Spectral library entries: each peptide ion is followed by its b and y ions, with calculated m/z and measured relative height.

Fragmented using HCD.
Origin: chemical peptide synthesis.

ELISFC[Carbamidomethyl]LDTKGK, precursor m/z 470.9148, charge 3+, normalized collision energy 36
147.11 [110] "y1"
204.13 [390] "y2"
217.14 [70] "y4 2+"
243.13 [200] "b2"
274.66 [20] "y5 2+"
332.23 [250] "y3"
411.21 [330] "y7 2+"
433.28 [569] "y4"
484.75 [150] "y8 2+"
528.26 [190] "y9 2+"
548.30 [649] "y5"
661.39 [819] "y6"
821.42 [999] "y7"
968.49 [150] "y8"
1055.52 [160] "y9"

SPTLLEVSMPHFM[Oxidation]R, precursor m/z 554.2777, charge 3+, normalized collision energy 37
175.12 [120] "y1"
185.09 [426] "b2"
235.12 [160] "y3 2+"
286.14 [280] "b3"
303.64 [200] "y4 2+"
322.15 [40] "y2"
352.17 [533] "y5 2+"
399.22 [107] "b4"
417.69 [53] "y6 2+"
461.21 [120] "y7 2+"
469.22 [186] "y3"
510.74 [107] "y8 2+"
512.31 [53] "b5"
575.26 [67] "y9 2+"
606.28 [146] "y4"
631.80 [67] "y10 2+"
641.35 [53] "b6"
688.35 [13] "y11 2+"
703.33 [999] "y5"
740.42 [40] "b7"
834.37 [120] "y6"
921.41 [400] "y7"
1020.48 [160] "y8"
1149.52 [133] "y9"
1262.60 [40] "y10"

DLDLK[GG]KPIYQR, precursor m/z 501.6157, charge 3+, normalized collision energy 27
175.12 [10] "y1"
229.12 [130] "b2"
303.18 [10] "y2"
338.69 [70] "y5 2+"
344.15 [90] "b3"
402.74 [40] "y6 2+"
457.23 [10] "b4"
466.24 [80] "y3"
523.81 [180] "y7 2+"
579.32 [20] "y4"
580.35 [220] "y8 2+"
637.86 [999] "y9 2+"
676.38 [250] "y5"
694.41 [20] "y10 2+"
804.47 [70] "y6"

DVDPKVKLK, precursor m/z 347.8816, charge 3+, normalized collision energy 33
147.11 [179] "y1"
215.10 [268] "b2"
260.20 [179] "y2"
308.23 [45] "y5 2+"
330.13 [60] "b3"
356.76 [999] "y6 2+"
388.29 [104] "y3"
414.27 [45] "y7 2+"
487.36 [328] "y4"
615.46 [239] "y5"
712.51 [45] "y6"

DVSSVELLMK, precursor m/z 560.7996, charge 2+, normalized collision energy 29
147.11 [30] "y1"
215.10 [340] "b2"
278.15 [80] "y2"
302.13 [30] "b3"
391.24 [30] "y3"
453.75 [20] "y8 2+"
504.32 [40] "y4"
633.36 [150] "y5"
732.43 [120] "y6"
819.46 [220] "y7"
906.50 [999] "y8"

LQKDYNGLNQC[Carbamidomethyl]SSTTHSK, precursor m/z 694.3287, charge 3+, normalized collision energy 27
147.11 [55] "y1"
234.14 [166] "y2"
242.15 [574] "b2"
371.20 [148] "y3"
454.20 [55] "y8 2+"
466.75 [37] "b8 2+"
472.25 [111] "y4"
485.27 [92] "b4"
518.23 [111] "y9 2+"
523.77 [74] "b9 2+"
573.30 [111] "y5"
575.25 [389] "y10 2+"
587.80 [130] "b10 2+"
631.79 [55] "y11 2+"
648.34 [111] "b5"
660.33 [278] "y6"
717.33 [92] "y13 2+"
747.36 [592] "y7"
798.86 [74] "y14 2+"
819.40 [148] "b7"
856.37 [314] "y15 2+"
907.39 [703] "y8"
920.42 [999] "y16 2+"
924.42 [37] "b16 2+"
932.48 [204] "b8"
967.94 [111] "b17 2+"
984.45 [111] "y17 2+"
1035.45 [185] "y9"
1046.53 [130] "b9"
1149.50 [185] "y10"
1174.59 [37] "b10"

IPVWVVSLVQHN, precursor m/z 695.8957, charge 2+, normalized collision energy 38
133.06 [80] "y1"
211.14 [849] "b2"
270.12 [999] "y2"
310.21 [300] "b3"
398.18 [310] "y3"
496.29 [190] "b4"
497.25 [230] "y4"
595.36 [100] "b5"
610.33 [110] "y5"
639.35 [30] "y11 2+"
694.43 [40] "b6"
697.36 [370] "y6"
781.46 [50] "b7"
796.43 [420] "y7"
894.54 [10] "b8"
895.50 [260] "y8"
1081.58 [300] "y9"
1180.65 [80] "y10"
1277.70 [20] "y11"

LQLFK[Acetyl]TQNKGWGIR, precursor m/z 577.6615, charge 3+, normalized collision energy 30
175.12 [30] "y1"
242.15 [240] "b2"
345.22 [20] "y3"
355.23 [30] "b3"
530.29 [80] "y9 2+"
531.30 [10] "y4"
588.33 [70] "y5"
615.34 [200] "y10 2+"
688.88 [390] "y11 2+"
716.42 [30] "y6"
745.42 [999] "y12 2+"
809.45 [110] "y13 2+"
830.46 [40] "y7"
958.52 [30] "y8"
1059.57 [90] "y9"
1229.67 [20] "y10"

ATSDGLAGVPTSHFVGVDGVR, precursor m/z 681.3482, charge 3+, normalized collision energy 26
173.09 [130] "b2"
175.12 [10] "y1"
331.21 [90] "y3"
375.15 [50] "b4"
432.17 [20] "b5"
446.24 [20] "y4"
493.26 [10] "y9 2+"
536.78 [40] "y10 2+"
545.26 [70] "b6"
587.30 [10] "y11 2+"
602.33 [70] "y6"
616.29 [40] "b7"
635.83 [949] "y12 2+"
685.36 [110] "y13 2+"
701.39 [60] "y7"
713.88 [579] "y14 2+"
749.39 [999] "y15 2+"
772.38 [20] "b9"
805.94 [140] "y16 2+"
834.45 [260] "y17 2+"
848.46 [70] "y8"
891.96 [200] "y18 2+"
935.48 [380] "y19 2+"
985.52 [30] "y9"
1072.55 [10] "y10"
1270.65 [200] "y12"